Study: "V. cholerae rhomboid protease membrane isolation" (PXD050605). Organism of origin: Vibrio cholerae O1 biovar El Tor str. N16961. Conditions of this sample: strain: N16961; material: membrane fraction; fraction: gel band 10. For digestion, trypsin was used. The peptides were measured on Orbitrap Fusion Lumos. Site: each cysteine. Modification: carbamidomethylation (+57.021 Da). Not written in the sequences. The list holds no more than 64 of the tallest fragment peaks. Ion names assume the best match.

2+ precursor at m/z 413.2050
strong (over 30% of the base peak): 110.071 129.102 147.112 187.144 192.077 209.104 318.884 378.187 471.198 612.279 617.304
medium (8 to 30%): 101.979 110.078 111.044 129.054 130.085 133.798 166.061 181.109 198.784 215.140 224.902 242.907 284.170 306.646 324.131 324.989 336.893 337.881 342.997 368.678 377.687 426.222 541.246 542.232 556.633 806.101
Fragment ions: 147.112 = y(1), 284.170 = y(2), 617.304 = y(5), 377.687 = y(6)++, 209.104 = b(2), 324.131 = b(3), 471.198 = b(4), 542.232 = b(5), 129.102 = y(1)-H2O, 130.085 = y(1)-NH3, 368.678 = y(6)-H2O++, 181.109 = a(2), 110.071 = imm. H
Top candidate: AHDFAHK
Probability correct: 99%
Modified residues: none
Molecular formula: C37H52N12O10
Theoretical neutral mass: 824.3929 Da
Precursor error: +3.0 ppm
Explained intensity: 39%
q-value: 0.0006
Species: Vibrio cholerae
Observed mass: 824.395 Da
Stretches of unproven order: none